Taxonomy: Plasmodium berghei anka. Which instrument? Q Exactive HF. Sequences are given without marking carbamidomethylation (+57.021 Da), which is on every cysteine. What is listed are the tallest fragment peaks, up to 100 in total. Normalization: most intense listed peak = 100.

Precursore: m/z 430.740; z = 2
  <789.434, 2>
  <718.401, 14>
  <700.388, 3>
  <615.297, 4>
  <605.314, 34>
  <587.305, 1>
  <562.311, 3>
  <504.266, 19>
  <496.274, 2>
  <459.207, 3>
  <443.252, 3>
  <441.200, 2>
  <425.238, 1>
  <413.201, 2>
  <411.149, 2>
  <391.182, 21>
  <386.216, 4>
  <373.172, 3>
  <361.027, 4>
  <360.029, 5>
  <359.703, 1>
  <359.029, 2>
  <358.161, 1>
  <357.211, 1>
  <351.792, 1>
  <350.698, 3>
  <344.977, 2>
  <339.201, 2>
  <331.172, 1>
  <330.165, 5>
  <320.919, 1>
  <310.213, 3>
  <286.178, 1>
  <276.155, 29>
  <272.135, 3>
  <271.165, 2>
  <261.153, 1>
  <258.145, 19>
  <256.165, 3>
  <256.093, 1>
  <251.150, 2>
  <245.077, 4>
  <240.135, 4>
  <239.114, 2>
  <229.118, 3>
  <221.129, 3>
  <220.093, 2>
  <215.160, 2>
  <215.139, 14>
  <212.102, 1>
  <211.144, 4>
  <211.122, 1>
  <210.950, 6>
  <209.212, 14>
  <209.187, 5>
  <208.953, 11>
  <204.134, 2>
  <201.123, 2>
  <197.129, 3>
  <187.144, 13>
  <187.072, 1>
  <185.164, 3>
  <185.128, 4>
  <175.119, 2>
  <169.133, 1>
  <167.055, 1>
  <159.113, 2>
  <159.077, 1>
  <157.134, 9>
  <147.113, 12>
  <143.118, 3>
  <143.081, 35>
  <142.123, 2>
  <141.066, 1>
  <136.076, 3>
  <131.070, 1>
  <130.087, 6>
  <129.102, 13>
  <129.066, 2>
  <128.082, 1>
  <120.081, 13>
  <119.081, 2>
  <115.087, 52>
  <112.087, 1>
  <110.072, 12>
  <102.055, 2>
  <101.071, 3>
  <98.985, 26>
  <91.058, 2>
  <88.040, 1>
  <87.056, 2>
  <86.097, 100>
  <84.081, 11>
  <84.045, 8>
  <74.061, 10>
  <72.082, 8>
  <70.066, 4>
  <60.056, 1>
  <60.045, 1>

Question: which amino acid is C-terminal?
Lysine, K.

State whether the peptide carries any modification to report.
Yes, the peptide is modified: deamidation on N5.

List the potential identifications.
IDKIN(+0.98)EK
Reliability: 99%
Also possible: n/a

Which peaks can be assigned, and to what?
m/z 84.045: imm E-18
m/z 84.081: imm K-17
m/z 86.097: imm L/I
m/z 88.040: imm D
m/z 102.055: imm E
m/z 129.102: y1-18
m/z 130.087: y1-17
m/z 147.113: y1
m/z 201.123: a2
m/z 229.118: b2
m/z 258.145: y2-18
m/z 276.155: y2
m/z 339.201: b3-18
m/z 357.211: b3
m/z 358.161: int. IN(+0.98)E
m/z 373.172: y3-18
m/z 391.182: y3
m/z 504.266: y4

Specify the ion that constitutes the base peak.
What appears at m/z 86.097 is imm L/I, namely the immonium ion of leucine or isoleucine.

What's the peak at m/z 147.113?
m/z 147.113 = y1; the last residue (K), charge 1+.

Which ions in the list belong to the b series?
b2 and b3.

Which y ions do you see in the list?
y1, y2, y3 and y4.